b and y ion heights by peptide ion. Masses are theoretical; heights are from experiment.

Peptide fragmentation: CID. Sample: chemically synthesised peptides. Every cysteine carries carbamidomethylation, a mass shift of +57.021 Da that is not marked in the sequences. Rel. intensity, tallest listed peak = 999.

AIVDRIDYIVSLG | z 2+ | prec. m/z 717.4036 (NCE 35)
276.155[217] [y3], 375.224[217] [y4], 488.308[130] [y5], 530.295[174] [b9++], 579.830[348] [b10++], 623.346[739] [b11++], 651.371[130] [y6], 668.409[87] [b6], 679.888[739] [b12++], 783.436[130] [b7],
946.499[304] [b8], 1059.583[652] [b9], 1158.652[999] [b10], 1245.684[217] [b11]

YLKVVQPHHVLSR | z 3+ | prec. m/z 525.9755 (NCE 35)
175.119[20] [y1], 262.151[20] [y2], 277.155[60] [b2], 306.185[70] [y5++], 375.235[100] [y3], 405.250[40] [b3], 414.753[20] [b7++], 423.241[220] [y7++], 474.303[150] [y4], 483.282[60] [b8++],
487.270[60] [y8++], 504.318[190] [b4], 536.804[170] [y9++], 551.811[40] [b9++], 586.338[619] [y10++], 601.346[40] [b10++], 603.386[40] [b5], 611.362[210] [y5], 650.386[999] [y11++], 657.888[30] [b11++],
701.404[30] [b12++], 706.928[60] [y12++], 731.445[50] [b6], 748.421[40] [y6], 845.474[210] [y7], 965.557[30] [b8], 973.533[20] [y8]

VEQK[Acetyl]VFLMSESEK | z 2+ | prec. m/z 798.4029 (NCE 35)
357.177[40] [b3], 363.187[70] [y3], 492.230[90] [y4], 509.276[80] [b8++], 527.282[170] [b4], 579.262[450] [y5], 620.318[10] [y10++], 626.351[320] [b5], 684.347[460] [y11++], 710.303[380] [y6],
748.869[20] [y12++], 773.419[150] [b6], 823.387[330] [y7], 886.503[220] [b7], 970.455[999] [y8], 1017.544[280] [b8], 1069.523[430] [y9], 1104.576[50] [b9], 1233.618[30] [b10], 1239.629[160] [y10],
1320.650[10] [b11], 1367.688[70] [y11], 1449.693[20] [b12]

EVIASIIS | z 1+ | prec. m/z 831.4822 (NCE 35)
342.202[23] [b3], 413.239[57] [b4], 419.250[11] [y4], 490.287[23] [y5], 500.271[102] [b5], 603.371[68] [y6], 613.356[760] [b6], 726.440[999] [b7]

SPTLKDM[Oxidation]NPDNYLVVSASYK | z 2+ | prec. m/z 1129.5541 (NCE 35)
397.208[107] [y3], 399.224[71] [b4], 468.245[107] [y4], 527.319[143] [b5], 555.277[714] [y5], 642.346[178] [b6], 654.346[571] [y6], 753.414[357] [y7], 789.381[107] [b7], 866.498[250] [y8],
903.424[392] [b8], 930.446[357] [y16++], 931.454[107] [b17++], 974.970[36] [b18++], 986.988[428] [y17++], 1029.562[285] [y9], 1037.512[500] [y18++], 1056.501[71] [b19++], 1086.038[71] [y19++], 1115.504[392] [b10],
1143.604[535] [y10], 1229.547[71] [b11], 1258.631[71] [y11], 1355.684[999] [y12], 1392.610[107] [b12], 1469.727[250] [y13], 1505.694[143] [b13], 1604.762[321] [b14], 1616.762[214] [y14], 1703.831[392] [b15],
1731.789[321] [y15], 1790.863[71] [b16], 1859.884[71] [y16], 1861.900[107] [b17]

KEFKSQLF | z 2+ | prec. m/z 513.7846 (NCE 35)
166.086[130] [y1], 258.145[80] [b2], 279.170[230] [y2], 310.674[30] [b5++], 311.682[30] [y5++], 374.703[20] [b6++], 385.216[10] [y6++], 405.213[609] [b3], 407.229[30] [y3], 431.245[589] [b7++],
449.737[20] [y7++], 494.261[60] [y4], 533.308[260] [b4], 620.340[70] [b5], 622.356[150] [y5], 748.399[240] [b6], 769.424[759] [y6], 861.483[170] [b7], 898.467[999] [y7]